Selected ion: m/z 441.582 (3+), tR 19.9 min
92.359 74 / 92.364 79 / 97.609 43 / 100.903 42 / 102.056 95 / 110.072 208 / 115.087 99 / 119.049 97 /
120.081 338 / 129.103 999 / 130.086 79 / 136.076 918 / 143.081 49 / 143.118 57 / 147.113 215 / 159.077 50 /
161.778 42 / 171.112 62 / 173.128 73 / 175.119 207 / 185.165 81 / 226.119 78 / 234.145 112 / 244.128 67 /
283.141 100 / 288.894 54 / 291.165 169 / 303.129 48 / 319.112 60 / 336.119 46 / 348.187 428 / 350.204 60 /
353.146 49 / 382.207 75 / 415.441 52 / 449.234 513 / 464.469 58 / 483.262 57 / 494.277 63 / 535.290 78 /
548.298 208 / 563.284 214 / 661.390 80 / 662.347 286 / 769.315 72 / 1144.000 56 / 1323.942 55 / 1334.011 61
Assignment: YGDKVVIVTGGSK
Match confidence: very high, 99%
Competing matches: none
PTMs: none
Share of listed intensity explained: 63%
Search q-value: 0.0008
Neutral mass: 1321.724 Da
Assignments: 129.103 = y1-H2O; 130.086 = y1-NH3; 136.076 = Imm-Y; 147.113 = y1; 159.077 = internal TG; 234.145 = y2; 244.128 = internal DK; 291.165 = y3; 303.129 = internal TGGS; 336.119 = b3; 348.187 = y4; 449.234 = y5; 535.290 = a5; 548.298 = y6; 563.284 = b5; 661.390 = y7; 662.347 = b6

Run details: Species sampled: Salmo salar. The study tested how diets with graded levels of black soldier fly larvae meal or paste, replacing part of the protein of a fishmeal and plant protein control diet, affect gut health, immune response and the skin mucus proteome of pre-smolt Atlantic salmon. Seven diets (two controls, three larvae meal levels, two larvae paste levels) were fed to triplicate tanks for seven weeks, and skin mucus from three fish per diet was analysed by label-free proteomics. Sample conditions: material: skin mucus; time: 7 weeks of feeding. Cleavage enzyme: trypsin. For these measurements the instrument was Q Exactive and fragmentation was done by HCD.